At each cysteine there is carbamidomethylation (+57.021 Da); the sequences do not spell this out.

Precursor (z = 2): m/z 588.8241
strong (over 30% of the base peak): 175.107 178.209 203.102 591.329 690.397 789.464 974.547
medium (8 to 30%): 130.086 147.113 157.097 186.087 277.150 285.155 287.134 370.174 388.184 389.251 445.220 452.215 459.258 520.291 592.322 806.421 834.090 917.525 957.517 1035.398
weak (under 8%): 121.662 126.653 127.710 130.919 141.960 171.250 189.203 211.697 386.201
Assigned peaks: y1+ +K 147.11, y2+ +K(+114.04) 389.25, y3+ +M 520.29, y4+ +A 591.33, y5+ +V 690.40, y6+ +V 789.46, y7+ +Q 917.53, y8+ +G 974.55, b2+ +TT 203.10, b4+ +GQ 388.18, y1-NH3+ 130.09, y8-NH3+ 957.52, b4-H2O+ 370.17, a2+ 175.11, int GQ 186.09, int GQV 285.16, int TGQ 287.13, int TGQV 386.20, int AMK(+114.04) 445.22
Top hit: TTGQVVAMK(+114.04)K 0.98
Modifications: a diglycine remnant of ubiquitin on K9 | Elemental formula: C49H89N15O16S | Calculated monoisotopic mass: 1175.6332 Da | Precursor mass error: +0.3 ppm | Share of listed intensity explained: 74% | Bond coverage: 8 of 9 | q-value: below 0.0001

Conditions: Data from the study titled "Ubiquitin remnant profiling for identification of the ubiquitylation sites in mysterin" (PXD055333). Organism(s): Homo sapiens. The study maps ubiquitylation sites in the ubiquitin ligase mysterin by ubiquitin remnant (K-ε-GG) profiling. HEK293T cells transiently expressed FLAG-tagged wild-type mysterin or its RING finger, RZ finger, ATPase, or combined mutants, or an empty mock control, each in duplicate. Recorded for this sample: strain: HEK293T; material: cells; genotype: mysterin RING finger mutant (H4014N) overexpression; extract: K-ε-GG ubiquitin remnant peptide enrichment. Protein digestion was performed with trypsin. Instrument used: Orbitrap Fusion Lumos. Fragmentation used: HCD.